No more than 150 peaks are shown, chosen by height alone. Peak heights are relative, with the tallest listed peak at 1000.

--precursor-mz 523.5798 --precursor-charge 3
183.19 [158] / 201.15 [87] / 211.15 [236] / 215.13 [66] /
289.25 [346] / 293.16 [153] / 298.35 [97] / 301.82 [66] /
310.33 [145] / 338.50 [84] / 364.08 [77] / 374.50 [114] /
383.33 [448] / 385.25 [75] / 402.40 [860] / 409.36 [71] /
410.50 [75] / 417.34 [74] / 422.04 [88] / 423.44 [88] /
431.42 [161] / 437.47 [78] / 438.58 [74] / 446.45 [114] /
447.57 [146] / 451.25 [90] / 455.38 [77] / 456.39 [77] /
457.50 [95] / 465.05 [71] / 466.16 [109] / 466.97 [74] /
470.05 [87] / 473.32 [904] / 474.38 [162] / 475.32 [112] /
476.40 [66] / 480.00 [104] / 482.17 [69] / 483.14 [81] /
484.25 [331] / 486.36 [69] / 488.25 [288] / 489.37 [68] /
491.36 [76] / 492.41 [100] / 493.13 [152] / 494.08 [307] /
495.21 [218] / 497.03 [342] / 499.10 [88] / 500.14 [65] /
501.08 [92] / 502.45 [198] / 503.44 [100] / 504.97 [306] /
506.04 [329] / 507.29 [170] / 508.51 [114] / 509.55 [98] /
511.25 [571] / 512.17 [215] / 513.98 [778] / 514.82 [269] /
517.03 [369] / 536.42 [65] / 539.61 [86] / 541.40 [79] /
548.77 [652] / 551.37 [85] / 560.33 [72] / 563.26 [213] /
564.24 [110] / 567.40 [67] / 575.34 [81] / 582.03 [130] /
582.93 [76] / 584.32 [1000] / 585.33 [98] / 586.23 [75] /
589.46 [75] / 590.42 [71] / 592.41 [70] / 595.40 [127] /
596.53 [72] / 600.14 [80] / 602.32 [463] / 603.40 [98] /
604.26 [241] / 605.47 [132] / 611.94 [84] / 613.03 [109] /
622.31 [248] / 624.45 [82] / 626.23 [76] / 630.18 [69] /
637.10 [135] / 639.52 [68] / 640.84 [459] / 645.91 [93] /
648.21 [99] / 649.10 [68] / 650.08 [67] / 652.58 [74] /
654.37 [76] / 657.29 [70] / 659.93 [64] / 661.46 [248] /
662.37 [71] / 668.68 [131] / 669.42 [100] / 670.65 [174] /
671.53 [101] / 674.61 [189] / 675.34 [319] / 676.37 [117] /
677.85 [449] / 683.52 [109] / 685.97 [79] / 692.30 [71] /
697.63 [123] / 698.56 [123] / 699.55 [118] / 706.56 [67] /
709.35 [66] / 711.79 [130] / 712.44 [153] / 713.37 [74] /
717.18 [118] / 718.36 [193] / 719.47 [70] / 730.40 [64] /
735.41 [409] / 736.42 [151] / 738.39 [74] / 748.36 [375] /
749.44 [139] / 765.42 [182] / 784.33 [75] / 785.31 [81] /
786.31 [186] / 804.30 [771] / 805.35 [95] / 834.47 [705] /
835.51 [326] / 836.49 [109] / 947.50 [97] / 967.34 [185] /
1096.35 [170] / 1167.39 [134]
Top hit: TLEEMAEYEAINR (very strong)
PTMs: none
Calculated mass: 1567.7188 Da
Mass error: -0.8 ppm
Explained intensity: 33%
Neutral mass: 1567.718 Da
Peak annotations: 289.25 -> y2 | 402.40 -> y3 | 473.32 -> y4 | 602.32 -> y5 | 765.42 -> y6 | 383.33 -> y6 2+ | 677.85 -> y11 2+ | 215.13 -> b2 | 604.26 -> b5 | 675.34 -> b6 | 338.50 -> b6 2+ | 804.30 -> b7 | 967.34 -> b8 | 484.25 -> b8 2+ | 1167.39 -> b10 | 584.32 -> b10 2+ | 640.84 -> b11 2+ | 385.25 -> y3-NH3 | 548.77 -> y9 2+ or b9 2+ | 1096.35 -> b9 or y9 | 474.38 -> y4 isotope | 603.40 -> y5 isotope | 676.37 -> b6 isotope | 805.35 -> b7 isotope

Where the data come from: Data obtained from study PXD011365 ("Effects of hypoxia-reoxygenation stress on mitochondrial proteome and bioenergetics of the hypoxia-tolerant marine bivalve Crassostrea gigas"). Taxon: Magallana gigas. Sample details: material: gill mitochondria; extract: phosphoprotein-enriched mitochondrial proteins. Enzymatic digestion was performed using trypsin. Expect fragment mass errors of up to 0.5 m/z.